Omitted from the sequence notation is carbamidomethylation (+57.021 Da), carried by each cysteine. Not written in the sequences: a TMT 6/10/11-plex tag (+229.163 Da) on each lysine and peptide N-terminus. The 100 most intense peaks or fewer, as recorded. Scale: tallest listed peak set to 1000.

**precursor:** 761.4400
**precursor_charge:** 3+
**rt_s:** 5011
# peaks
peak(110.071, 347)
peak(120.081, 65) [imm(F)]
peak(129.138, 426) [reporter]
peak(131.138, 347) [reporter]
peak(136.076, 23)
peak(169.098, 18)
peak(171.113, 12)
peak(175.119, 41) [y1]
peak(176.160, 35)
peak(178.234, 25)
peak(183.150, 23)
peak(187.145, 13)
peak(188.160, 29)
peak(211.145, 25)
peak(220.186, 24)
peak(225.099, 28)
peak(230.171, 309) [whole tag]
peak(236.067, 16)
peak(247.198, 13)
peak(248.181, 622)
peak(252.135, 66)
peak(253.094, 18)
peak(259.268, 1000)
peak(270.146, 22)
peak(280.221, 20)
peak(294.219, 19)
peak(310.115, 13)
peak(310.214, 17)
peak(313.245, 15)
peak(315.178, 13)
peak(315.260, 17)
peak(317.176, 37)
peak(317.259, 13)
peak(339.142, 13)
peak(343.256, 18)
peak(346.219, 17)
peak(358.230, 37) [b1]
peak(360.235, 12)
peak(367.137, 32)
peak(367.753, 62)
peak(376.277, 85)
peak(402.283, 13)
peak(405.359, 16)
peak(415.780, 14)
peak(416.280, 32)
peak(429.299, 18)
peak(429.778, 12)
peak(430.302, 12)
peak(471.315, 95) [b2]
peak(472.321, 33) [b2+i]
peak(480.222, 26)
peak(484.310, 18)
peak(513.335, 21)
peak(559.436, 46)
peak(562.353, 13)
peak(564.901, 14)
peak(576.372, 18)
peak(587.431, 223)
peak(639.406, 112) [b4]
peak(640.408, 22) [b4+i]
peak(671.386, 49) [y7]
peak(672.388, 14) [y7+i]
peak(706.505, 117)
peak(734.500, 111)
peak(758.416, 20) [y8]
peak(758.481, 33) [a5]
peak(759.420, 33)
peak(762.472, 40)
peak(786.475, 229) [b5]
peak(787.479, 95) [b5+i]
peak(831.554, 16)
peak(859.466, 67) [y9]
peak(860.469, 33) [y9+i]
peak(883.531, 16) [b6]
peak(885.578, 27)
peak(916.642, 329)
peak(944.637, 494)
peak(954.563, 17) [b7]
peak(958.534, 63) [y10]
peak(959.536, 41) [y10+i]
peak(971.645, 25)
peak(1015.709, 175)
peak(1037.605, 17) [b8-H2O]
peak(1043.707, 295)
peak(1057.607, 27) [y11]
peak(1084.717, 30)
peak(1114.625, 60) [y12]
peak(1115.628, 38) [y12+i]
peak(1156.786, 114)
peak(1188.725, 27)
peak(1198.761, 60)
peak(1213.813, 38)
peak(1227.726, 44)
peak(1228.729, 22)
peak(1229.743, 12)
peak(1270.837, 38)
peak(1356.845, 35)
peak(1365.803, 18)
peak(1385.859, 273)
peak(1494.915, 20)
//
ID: QIPAFPATIGVVTSPTGAAVR
Assignment confidence: 0.90
Close rivals: none close
Modifications: only the fixed ones
Chemical formula: C101[13C]4H173N26[15N]O29
Monoisotopic mass: 2281.2997 Da
Precursor mass error: -0.7 ppm
Intensity explained: 29%
Cleavages seen: 13 of 20
Neutral mass: 2281.298 Da
Residues the ladder does not order: P3-A4, T8-I9, P15-V20

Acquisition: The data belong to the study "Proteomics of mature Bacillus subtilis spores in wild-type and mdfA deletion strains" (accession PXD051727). In terms of species, the sample is from Bacillus subtilis PY79. Conditions of this sample: strain: PY79; material: mature spores; extract: high pH reversed-phase peptide fraction; fraction: 8. Cleaved with trypsin. For these measurements the instrument was Orbitrap Fusion.